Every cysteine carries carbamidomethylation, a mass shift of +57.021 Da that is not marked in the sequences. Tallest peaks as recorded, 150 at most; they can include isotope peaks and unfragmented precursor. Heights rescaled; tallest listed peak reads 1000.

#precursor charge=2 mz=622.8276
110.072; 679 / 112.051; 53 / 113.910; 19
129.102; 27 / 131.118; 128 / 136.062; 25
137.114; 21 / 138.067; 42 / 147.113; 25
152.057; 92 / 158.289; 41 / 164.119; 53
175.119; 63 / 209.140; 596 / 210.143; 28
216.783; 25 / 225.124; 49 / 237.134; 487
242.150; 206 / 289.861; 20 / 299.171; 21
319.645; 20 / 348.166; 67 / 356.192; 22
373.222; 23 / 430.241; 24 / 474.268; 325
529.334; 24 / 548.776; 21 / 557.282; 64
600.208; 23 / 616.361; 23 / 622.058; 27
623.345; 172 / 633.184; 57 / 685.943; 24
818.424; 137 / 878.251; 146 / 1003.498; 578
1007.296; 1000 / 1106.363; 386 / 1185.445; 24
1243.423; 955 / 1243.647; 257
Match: IQGQSDSPLTAK [99%]
Molecular formula: C52H89N15O20 | Monoisotopic mass: 1243.6408 Da | Precursor mass error: -0.1 ppm | Bond coverage: 6 of 11 | From protein: Probable phosphoglycerate mutase GpmB (gpmB, P0A7A3) | Protein's organism: Escherichia coli
Interpreted peaks: 147.113 [y1] | 529.334 [y5] | 616.361 [y6] | 818.424 [y8] | 1003.498 [y10] | 242.150 [b2] | 299.171 [b3] | 129.102 [y1-H2O] | 557.282 [y11-H2O++] | 225.124 [b2-NH3]

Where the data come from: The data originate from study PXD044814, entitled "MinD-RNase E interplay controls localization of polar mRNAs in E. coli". Biological source: Escherichia coli. Recorded for this sample: strain: chi1488 (minicell-producing); material: minicells (cell poles); extract: anti-GFP pull-down of MS2-GFP-bound RNA, on-bead tryptic digest. Proteolysis: trypsin. Mass spectrometer used: Q Exactive Plus. The peak lists were processed by MaxQuant, which moves fragments of known charge to their 1+ m/z.